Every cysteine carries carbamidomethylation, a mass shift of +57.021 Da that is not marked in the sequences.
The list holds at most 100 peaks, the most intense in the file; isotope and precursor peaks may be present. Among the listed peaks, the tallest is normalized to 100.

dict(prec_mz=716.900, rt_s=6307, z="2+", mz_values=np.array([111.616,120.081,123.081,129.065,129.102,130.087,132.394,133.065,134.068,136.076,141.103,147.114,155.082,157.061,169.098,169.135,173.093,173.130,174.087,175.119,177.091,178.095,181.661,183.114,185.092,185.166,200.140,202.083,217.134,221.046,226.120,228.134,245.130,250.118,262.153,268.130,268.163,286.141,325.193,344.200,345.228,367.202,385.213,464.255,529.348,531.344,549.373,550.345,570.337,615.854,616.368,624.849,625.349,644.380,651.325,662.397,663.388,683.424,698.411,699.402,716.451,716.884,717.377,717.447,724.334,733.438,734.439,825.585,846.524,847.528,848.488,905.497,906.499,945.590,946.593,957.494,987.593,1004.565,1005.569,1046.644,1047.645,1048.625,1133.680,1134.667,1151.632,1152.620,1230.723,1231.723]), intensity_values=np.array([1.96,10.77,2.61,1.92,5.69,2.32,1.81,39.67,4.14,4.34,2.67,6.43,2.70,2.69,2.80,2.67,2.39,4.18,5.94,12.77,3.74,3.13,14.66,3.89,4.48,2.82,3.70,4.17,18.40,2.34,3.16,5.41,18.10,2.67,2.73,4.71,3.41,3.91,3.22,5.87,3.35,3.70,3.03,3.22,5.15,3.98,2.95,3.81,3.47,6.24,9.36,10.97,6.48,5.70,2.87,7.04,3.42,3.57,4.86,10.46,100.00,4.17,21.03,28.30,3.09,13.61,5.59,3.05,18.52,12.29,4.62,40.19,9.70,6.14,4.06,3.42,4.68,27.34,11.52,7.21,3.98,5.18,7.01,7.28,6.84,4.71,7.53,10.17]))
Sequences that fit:
* LAPFVGGFDLAAVR, very strong, 99%
Mods: none; Molecular formula: C68H105N17O17; Calculated mass: 1431.7874 Da; Explained intensity: 22%; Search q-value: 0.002; Protein match: Putative HTH-type transcriptional regulator Rv0890c (Rv0890c, P9WMG1); Protein positions: 241-254; Residues the ladder does not order: L1-A2, G6-F8, L10-A11, A12-V13
Explained peaks:
- 120.08: immonium F
- 175.12: y_1
- 344.20: internal-PFV
- 345.23: y_3
- 529.35: y_5
- 624.85: y_12²⁺
- 625.35: y_12²⁺ M+1
- 644.38: y_6
- 905.50: y_9
- 906.50: y_9 M+1
- 1004.57: y_10
- 1005.57: y_10 M+1
- 1151.63: y_11
Probably co-isolated: NSPSTVLAMLATVK (2+), giving y_1 147.11, b_2 202.08, y_6 662.40, y_7 733.44, y_8 846.52, y_9 945.59, y_10 1046.64, y_11 1133.68, y_12 1230.72

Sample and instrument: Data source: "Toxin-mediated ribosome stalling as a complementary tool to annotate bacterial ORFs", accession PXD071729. The analysed material came from Mycobacterium tuberculosis H37Rv. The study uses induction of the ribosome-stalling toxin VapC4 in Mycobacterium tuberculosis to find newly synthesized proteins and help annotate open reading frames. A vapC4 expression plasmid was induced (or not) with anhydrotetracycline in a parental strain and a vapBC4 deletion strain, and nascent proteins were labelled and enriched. Digestion protease: trypsin. Measurements were performed with Orbitrap Eclipse as the instrument.